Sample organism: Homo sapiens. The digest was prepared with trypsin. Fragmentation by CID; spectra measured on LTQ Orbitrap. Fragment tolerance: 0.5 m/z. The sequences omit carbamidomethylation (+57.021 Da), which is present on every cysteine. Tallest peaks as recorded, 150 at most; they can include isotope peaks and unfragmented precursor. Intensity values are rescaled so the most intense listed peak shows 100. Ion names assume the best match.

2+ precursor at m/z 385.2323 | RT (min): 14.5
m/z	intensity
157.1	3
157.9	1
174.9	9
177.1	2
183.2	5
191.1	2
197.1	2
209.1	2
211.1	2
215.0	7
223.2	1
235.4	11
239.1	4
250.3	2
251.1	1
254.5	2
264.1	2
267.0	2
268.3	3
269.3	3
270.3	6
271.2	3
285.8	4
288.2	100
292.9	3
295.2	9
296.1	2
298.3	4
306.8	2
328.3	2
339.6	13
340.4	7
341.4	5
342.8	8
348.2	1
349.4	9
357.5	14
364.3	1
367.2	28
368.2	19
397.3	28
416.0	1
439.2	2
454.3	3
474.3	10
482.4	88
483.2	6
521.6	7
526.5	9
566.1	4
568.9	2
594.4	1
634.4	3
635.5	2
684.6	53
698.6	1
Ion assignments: 157.1: y1-H2O, 174.9: y1, 183.2: b2-H2O, 288.2: y2 or b3, 367.2: b4-H2O or y3-H2O, 454.3: a5, 482.4: y4, 483.2: y4 13C
Call: TVSPPIR - 50%; else anything else - 50%